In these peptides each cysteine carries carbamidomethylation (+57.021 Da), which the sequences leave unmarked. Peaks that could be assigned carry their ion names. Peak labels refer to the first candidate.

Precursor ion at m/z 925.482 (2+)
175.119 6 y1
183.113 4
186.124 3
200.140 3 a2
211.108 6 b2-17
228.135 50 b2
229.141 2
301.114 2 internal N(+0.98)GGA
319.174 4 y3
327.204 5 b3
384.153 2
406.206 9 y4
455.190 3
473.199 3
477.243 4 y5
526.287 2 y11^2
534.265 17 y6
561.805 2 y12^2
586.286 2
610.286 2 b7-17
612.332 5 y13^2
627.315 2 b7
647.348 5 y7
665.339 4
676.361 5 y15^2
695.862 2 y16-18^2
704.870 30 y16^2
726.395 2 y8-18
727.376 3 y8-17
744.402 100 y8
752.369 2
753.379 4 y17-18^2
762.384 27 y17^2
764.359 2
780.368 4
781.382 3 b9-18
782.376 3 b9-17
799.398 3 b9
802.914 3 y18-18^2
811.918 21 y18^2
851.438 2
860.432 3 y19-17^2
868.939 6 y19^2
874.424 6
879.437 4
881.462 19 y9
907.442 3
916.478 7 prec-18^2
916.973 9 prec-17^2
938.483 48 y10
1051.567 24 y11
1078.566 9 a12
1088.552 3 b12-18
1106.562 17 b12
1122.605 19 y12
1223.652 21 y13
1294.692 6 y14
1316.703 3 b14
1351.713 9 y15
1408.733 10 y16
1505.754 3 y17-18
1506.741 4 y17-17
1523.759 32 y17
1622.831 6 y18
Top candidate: LNVN(+0.98)GGATALGHPLGASGSR [near certain]
Calculated monoisotopic mass: 1848.9442 Da
Bond coverage: 18 of 19
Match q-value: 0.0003
Order not shown by the fragments: G18-S19

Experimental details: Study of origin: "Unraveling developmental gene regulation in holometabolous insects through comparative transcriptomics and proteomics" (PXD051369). The sample was sourced from Bombyx mori. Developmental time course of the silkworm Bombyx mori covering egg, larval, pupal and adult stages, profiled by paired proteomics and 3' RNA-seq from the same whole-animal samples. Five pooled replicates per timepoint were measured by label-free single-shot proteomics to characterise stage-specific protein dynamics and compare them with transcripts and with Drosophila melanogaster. The sample: material: whole animal; time: pupa, day 3 post-pupation; stage: pupa. Proteins were cut into peptides with trypsin. MS/MS on Orbitrap Exploris 480, fragmentation by HCD.